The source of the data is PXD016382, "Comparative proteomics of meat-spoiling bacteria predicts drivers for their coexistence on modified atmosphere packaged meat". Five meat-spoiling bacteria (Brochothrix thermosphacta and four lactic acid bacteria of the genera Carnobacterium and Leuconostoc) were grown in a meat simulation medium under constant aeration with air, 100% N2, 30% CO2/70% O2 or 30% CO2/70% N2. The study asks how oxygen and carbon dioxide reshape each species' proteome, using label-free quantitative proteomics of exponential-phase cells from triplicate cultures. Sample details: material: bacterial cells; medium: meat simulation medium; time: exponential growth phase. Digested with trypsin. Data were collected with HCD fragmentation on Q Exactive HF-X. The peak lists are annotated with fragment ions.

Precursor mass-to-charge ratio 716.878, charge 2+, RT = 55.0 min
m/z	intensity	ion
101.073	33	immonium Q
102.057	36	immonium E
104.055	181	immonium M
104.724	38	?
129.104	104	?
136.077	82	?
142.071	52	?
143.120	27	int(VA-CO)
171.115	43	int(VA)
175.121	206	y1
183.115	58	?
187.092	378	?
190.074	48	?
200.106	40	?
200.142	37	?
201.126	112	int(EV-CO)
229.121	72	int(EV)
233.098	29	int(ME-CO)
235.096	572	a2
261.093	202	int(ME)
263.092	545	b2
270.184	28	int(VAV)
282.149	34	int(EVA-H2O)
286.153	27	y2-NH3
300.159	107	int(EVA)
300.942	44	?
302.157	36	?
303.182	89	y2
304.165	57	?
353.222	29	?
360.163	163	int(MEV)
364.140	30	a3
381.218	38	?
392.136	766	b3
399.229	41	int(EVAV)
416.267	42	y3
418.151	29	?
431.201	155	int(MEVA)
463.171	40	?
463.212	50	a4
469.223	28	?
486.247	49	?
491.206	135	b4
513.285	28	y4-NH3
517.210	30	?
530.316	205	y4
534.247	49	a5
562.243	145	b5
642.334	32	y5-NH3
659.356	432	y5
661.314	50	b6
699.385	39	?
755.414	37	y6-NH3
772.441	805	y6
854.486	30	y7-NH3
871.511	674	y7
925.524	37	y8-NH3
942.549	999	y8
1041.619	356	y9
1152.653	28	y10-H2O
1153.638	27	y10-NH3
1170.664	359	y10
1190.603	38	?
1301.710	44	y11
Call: MMEVAVLENLQR, 0.99
PTMs: none | Chemical formula: C60H105N17O19S2 | Precursor neutral mass: 1431.741 Da